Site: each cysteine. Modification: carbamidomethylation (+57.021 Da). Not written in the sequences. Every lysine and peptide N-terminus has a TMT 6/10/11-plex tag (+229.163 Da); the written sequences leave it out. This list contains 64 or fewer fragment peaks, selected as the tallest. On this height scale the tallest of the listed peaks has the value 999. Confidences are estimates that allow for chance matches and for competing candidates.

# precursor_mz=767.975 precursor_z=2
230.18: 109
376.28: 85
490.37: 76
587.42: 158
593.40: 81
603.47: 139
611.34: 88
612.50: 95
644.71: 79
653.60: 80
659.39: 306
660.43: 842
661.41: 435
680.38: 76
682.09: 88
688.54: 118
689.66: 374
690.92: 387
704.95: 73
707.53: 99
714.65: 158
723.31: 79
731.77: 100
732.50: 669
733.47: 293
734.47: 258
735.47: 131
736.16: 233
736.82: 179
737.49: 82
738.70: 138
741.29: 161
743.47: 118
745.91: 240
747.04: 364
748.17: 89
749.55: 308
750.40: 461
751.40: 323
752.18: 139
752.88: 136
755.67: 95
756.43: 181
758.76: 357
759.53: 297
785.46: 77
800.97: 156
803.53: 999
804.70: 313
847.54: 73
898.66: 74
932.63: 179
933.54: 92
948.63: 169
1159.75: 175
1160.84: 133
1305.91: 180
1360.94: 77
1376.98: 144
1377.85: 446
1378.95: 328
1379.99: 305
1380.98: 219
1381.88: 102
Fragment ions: [(376.28, "y1"), (490.37, "y2"), (603.47, "y3"), (732.50, "y4"), (847.54, "y5"), (948.63, "y6"), (587.42, "b1"), (688.54, "b2"), (803.53, "b3"), (932.63, "b4"), (1159.75, "b6"), (785.46, "b3-H2O"), (660.43, "a2"), (758.76, "precursor-H2O²⁺"), (733.47, "y4 13C"), (804.70, "b3 13C"), (933.54, "b4 13C"), (1160.84, "b6 13C")]
Sequences that fit:
#1 KTDELNK	99%
PTMs: only the fixed ones | Monoisotopic mass: 1533.9335 Da | Backbone bonds with an ion: 6 of 6 | Order not shown by the fragments: none

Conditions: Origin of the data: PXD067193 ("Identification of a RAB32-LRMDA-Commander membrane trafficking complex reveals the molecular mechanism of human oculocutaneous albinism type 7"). Biological source: Homo sapiens. Experimental condition: material: GFP-trap pulldown from cultured cells; treatment: GFP-trap pull-down; method: TMT 10plex, high-pH fractionated, SPS-MS3, Proteome Discoverer result file. Digested with trypsin. The fragments were produced by CID. MS2 resolution: low (0.5 m/z tolerance).